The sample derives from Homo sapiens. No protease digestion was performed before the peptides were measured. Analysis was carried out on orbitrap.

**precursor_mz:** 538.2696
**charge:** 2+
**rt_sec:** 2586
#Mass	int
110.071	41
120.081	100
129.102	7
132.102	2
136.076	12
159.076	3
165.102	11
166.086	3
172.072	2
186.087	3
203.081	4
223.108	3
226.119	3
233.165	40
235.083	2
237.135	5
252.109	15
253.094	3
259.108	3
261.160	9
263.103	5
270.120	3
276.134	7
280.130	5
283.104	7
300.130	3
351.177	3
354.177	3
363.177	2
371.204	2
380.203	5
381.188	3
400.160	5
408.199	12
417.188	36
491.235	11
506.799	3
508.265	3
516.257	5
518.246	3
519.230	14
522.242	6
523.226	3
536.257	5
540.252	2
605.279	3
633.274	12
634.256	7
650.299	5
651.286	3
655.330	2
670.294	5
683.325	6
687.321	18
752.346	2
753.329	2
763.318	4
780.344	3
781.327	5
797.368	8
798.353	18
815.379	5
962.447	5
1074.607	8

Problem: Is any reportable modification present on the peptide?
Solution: No reportable modification.

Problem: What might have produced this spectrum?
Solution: IFQGNVHNF
Probability correct: 99%

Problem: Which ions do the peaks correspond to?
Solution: {"y1": 166.086, "y2": 280.130, "y3": 417.188, "y4": 516.257, "y6": 687.321, "y7": 815.379, "y8": 962.447, "b2": 261.160, "y2-NH3": 263.103, "y3-NH3": 400.160, "y6-NH3": 670.294, "y7-NH3": 798.353, "b3-H2O": 371.204, "a2": 233.165, "internal-GN": 172.072, "internal-QG": 186.087, "internal-VH": 237.135, "internal-HN": 252.109, "internal-FQ": 276.134, "internal-QGN": 300.130, "internal-NVH": 351.177, "internal-GNVH": 408.199, "Imm-H": 110.071, "Imm-F": 120.081}

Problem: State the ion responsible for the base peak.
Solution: Ion: Imm-F. m/z: 120.081. Corresponds to the immonium ion of phenylalanine.

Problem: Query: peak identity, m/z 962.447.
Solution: m/z 962.447 is y8: the last 8 residues (FQGNVHNF), charge 1+.

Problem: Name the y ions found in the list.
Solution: y1, y2, y3, y4, y6, y7 and y8.